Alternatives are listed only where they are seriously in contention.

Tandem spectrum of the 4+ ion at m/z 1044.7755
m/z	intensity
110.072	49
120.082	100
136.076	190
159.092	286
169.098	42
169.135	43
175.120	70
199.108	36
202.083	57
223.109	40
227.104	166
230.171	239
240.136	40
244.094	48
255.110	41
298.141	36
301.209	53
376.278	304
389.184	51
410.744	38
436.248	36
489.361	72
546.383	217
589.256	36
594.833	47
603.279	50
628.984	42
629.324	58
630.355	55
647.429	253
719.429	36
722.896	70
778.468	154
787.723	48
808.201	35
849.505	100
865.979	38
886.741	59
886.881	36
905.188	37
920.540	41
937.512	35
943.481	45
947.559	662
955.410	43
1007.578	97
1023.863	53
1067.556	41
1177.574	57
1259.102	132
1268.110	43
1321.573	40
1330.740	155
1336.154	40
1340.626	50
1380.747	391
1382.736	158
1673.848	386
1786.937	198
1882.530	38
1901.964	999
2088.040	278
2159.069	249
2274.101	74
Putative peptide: [+229.1629]-ASSK[+229.1629]DPGSAANGGDLDWANSSSYVPEFSAAMTGLK[+229.1629], 99%
Elemental formula: C173[13C]12H286N43[15N]3O61S | Precursor mass error: +0.1 ppm | Source protein: peptidylprolyl isomerase (H16_A1514, Q0KBH5) | Residues whose order the peaks leave open: S2-D5, P6-S8, G12-D14, N19-V24, P25-F27
What each peak is:
110.072	49	?
120.082	100	immonium F
136.076	190	immonium Y
159.092	286	immonium W
169.098	42	?
169.135	43	?
175.120	70	?
199.108	36	PE-CO internal
202.083	57	NS internal
223.109	40	?
227.104	166	PE internal
230.171	239	cleaved tag
240.136	40	?
244.094	48	?
255.110	41	?
298.141	36	?
301.209	53	b1
376.278	304	y1
389.184	51	?
410.744	38	?
436.248	36	?
489.361	72	y2
546.383	217	y3
589.256	36	?
594.833	47	b8²⁺
603.279	50	PEFSAA internal
628.984	42	?
629.324	58	?
630.355	55	b9²⁺
647.429	253	y4
719.429	36	?
722.896	70	b11²⁺
778.468	154	y5
787.723	48	?
808.201	35	?
849.505	100	y6
865.979	38	?
886.741	59	?
886.881	36	?
905.188	37	?
920.540	41	y7
937.512	35	?
943.481	45	y16-H2O²⁺
947.559	662	b5
955.410	43	?
1007.578	97	y8
1023.863	53	?
1067.556	41	?
1177.574	57	?
1259.102	132	b22-NH3²⁺
1268.110	43	?
1321.573	40	?
1330.740	155	b10
1336.154	40	?
1340.626	50	b23-NH3²⁺
1380.747	391	y11
1382.736	158	?
1673.848	386	b14
1786.937	198	b15
1882.530	38	?
1901.964	999	b16
2088.040	278	b17
2159.069	249	b18
2274.101	74	?

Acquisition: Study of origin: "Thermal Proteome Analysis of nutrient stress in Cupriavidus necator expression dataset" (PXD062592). This one is from Cupriavidus necator H16. Experimental condition: strain: H16; material: cells. Cleaved with trypsin. Mass spectrometer used: Q Exactive. Where isotope peaks gave a fragment's charge, it was converted to its singly charged m/z.